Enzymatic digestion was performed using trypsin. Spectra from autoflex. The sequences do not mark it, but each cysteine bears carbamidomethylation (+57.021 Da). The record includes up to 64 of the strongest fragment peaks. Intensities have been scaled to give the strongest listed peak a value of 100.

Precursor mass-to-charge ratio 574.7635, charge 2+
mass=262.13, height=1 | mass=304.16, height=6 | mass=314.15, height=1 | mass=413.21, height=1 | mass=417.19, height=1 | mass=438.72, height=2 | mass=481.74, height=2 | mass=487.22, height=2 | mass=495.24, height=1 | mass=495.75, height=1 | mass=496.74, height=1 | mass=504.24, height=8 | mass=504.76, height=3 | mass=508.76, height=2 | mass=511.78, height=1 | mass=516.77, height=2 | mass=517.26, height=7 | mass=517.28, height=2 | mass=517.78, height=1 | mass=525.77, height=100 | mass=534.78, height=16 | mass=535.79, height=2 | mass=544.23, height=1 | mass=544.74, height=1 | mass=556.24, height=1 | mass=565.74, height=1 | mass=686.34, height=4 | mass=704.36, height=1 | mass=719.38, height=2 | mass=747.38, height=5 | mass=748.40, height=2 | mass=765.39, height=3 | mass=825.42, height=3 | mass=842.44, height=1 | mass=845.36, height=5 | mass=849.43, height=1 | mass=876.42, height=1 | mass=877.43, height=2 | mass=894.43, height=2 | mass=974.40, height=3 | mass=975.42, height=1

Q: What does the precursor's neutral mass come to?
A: 1147.512 Da, which is the difference m/z − 1.00728 multiplied by 2.

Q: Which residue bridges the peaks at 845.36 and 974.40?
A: That is a gap of 129.04, so it matches glutamate (E) (residue mass 129.04).

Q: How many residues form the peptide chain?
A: 9 amino acid residues.

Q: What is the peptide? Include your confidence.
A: AHRLS(+79.97)AEER
Certainty: confident

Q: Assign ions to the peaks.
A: 304.16 (y2); 314.15 (b5-H2O^2); 438.72 (b8-H3PO4^2); 487.22 (y4-NH3); 504.24 (y4); 525.77 (precursor-H3PO4^2); 686.34 (y6-H3PO4); 747.38 (b7-H3PO4); 842.44 (y7-H3PO4); 845.36 (b7); 876.42 (b8-H3PO4); 974.40 (b8)

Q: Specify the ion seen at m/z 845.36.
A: That's b7 at m/z 845.36, in other words the first 7 residues (AHRLSAE), charge 1+.

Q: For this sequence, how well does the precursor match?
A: The calculated m/z comes out at 574.7640, for an error of -0.9 ppm.